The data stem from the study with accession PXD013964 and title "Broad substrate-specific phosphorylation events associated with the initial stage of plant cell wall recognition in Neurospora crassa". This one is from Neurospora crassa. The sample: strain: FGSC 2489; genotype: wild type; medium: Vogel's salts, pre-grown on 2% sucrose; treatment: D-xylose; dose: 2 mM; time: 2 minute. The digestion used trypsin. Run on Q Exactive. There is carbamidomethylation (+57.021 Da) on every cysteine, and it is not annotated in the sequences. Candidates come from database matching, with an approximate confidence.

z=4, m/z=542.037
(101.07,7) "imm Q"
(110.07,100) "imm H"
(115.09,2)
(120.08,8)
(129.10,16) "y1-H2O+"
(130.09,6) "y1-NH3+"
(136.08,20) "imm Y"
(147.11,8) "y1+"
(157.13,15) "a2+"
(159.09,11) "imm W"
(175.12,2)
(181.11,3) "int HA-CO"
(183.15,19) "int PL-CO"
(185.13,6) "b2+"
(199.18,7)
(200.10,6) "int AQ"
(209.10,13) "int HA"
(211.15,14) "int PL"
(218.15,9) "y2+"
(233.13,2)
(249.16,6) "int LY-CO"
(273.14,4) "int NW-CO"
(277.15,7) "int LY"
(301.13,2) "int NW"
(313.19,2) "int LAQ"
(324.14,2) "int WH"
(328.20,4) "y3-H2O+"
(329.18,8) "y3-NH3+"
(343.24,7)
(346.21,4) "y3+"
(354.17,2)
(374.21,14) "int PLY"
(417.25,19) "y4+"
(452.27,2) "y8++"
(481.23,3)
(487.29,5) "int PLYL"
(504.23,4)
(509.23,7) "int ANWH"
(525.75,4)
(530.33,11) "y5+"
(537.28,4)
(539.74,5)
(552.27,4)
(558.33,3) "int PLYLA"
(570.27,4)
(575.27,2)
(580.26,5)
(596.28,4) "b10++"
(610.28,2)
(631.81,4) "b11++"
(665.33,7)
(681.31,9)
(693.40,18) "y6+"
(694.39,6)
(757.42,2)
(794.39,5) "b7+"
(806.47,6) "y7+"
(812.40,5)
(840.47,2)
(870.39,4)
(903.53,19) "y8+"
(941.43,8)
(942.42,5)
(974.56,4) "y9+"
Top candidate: LANWHATPYHAPLYLAQAK
Conf.: 0.99
Also possible: none close
Modified residues: none
Molecular formula: C103H149N27O25
Theoretical neutral mass: 2164.1218 Da
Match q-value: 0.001
Precursor neutral mass: 2164.119 Da
Specificity: one end was not made by the enzyme
Order not fixed by the main ion series: L1-A2, N3-T7, P8-H10